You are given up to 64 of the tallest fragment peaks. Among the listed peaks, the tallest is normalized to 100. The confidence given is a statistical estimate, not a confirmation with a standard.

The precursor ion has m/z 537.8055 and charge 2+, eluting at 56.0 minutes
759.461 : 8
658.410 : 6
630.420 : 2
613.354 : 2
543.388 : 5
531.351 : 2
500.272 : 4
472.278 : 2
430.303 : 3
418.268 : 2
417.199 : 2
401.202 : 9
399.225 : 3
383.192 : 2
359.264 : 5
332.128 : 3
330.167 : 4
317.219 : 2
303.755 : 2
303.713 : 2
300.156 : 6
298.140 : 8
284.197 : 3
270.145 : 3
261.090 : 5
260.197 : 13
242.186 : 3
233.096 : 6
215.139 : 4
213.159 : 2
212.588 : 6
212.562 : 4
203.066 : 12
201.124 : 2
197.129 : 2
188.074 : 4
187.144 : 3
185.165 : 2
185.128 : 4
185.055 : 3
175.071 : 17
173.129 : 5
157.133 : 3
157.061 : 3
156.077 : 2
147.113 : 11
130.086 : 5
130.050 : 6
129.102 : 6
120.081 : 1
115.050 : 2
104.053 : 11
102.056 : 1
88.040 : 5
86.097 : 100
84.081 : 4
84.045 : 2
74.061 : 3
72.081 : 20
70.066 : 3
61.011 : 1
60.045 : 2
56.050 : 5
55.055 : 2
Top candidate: DSLTDLAVLK
Estimated probability: 0.99
Modified residues: none; Formula: C47H83N11O17; Calculated mass: 1073.5968 Da; Precursor error: -0.4 ppm; Share of listed intensity explained: 76%; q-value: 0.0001; Measured neutral mass: 1073.596 Da; Order not fixed by the main ion series: D1-S2
Marked peaks: 60.045 -> imm S, 72.081 -> imm V, 74.061 -> imm T, 84.081 -> imm K-NH3, 86.097 -> imm L/I, 88.040 -> a1, 129.102 -> y1-H2O, 130.086 -> y1-NH3, 147.113 -> y1, 157.133 -> internal LA-CO, 173.129 -> internal SL-CO, 175.071 -> a2, 185.055 -> b2-H2O, 185.128 -> internal LA, 185.165 -> internal VL-CO, 187.144 -> internal LT-CO, 197.129 -> internal LT-H2O, 201.124 -> internal SL, 203.066 -> b2, 213.159 -> internal VL, 215.139 -> internal LT, 242.186 -> y2-H2O, 260.197 -> y2, 284.197 -> internal LAV, 298.140 -> b3-H2O, 300.156 -> internal DLA, 330.167 -> internal LTD, 359.264 -> y3, 399.225 -> internal DLAV, 401.202 -> internal TDLA, 417.199 -> b4, 430.303 -> y4, 543.388 -> y5, 658.410 -> y6, 759.461 -> y7
Apparently also in the isolation window: MEALVLTGLK (2+, m/z 537.82): 261.090 -> b2, 317.219 -> y3, 332.128 -> b3, 418.268 -> y4, 531.351 -> y5, 630.420 -> y6

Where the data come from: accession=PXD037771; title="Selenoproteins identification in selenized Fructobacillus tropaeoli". Material from Fructobacillus tropaeoli was analysed. The sample: strain: CRL 2034; material: cell-free extract; medium: MRSf; time: 24 h growth; extract: size-exclusion chromatography selenium peak fraction, trypsin digest. Digested with trypsin. The spectra come from Q Exactive HF, and fragmentation was by HCD.